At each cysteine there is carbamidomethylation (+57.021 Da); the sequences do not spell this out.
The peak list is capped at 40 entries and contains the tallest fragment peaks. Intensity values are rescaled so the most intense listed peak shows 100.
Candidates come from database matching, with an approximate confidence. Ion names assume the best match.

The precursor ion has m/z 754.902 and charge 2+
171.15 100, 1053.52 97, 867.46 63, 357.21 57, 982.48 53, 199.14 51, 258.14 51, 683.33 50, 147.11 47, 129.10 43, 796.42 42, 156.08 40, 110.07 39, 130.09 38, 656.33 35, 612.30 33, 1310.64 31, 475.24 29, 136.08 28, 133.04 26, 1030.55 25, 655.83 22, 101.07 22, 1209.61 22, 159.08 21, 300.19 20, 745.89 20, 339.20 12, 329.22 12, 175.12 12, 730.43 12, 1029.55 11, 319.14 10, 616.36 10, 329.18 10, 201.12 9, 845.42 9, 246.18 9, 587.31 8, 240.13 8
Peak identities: a2 171.15; y9 1053.52; y7 867.46; b4 357.21; y8 982.48; b2 199.14; int VTG 258.14; y5 683.33; y6 796.42; y1 156.08; imm(H) 110.07; y4 612.30; y12 1310.64; y3 475.24; imm(Y) 136.08; y12(2+) 655.83; y11 1209.61; int TG 159.08; b3 300.19; precursor-18(2+) 745.89; b4-18 339.20; a4 329.22; y2 319.14; int TGVA 329.18; int VT 201.12; int VTG-18 240.13
What it could be:
#1 VVTGVAN(deam)ALAHRYH (confident)
Chemical formula: C67H105N21O19; Monoisotopic mass: 1507.7896 Da; Explained intensity: 75%; Order not fixed by the main ion series: none

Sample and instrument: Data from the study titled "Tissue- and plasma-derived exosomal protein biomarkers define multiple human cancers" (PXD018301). The study's record names Homo sapiens and Mus musculus. Cleaved with trypsin. Fragmentation mode: HCD.